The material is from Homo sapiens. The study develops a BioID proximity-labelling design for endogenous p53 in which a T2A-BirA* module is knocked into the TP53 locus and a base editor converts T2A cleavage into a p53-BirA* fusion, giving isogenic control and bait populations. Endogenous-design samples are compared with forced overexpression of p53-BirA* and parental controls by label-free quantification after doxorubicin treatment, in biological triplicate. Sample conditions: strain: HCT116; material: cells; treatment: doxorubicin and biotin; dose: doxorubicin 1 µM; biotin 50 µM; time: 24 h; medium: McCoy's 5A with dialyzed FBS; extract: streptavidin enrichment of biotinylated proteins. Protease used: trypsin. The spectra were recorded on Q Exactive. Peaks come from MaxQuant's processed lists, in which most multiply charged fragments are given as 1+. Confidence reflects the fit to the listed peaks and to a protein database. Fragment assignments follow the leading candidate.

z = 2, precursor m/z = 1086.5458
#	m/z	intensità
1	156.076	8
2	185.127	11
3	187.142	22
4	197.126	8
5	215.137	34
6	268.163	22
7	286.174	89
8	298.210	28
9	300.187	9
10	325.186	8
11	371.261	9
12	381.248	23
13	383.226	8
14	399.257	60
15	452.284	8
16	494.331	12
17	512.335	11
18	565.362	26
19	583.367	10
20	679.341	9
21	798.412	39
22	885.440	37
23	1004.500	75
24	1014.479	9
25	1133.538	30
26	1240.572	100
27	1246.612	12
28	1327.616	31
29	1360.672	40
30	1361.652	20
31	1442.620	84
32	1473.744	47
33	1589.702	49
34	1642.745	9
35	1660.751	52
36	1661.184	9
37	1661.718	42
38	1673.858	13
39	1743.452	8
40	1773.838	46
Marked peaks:
156.08: y1
798.41: y7
885.44: y8
1014.48: y9
1240.57: y11
1327.62: y12
1442.62: y13
1589.70: y14
1660.75: y15
1773.84: y16
215.14: b2
286.17: b3
399.26: b4
512.34: b5
583.37: b6
1642.75: y15-H2O
197.13: b2-H2O
268.16: b3-H2O
381.25: b4-H2O
494.33: b5-H2O
565.36: b6-H2O
187.14: a2
371.26: a4
185.13: int(LA)
298.21: int(LAL)
Best candidate: TLALLAFDSPEESPFGDLLH (confidence 0.99)
Modified residues: none
Calculated monoisotopic mass: 2171.0787 Da
Precursor error: -0.7 ppm
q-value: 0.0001
Organism: Homo sapiens
Neutral mass: 2171.077 Da
Residues whose order the peaks leave open: T1-L2, P10-E11, P14-L19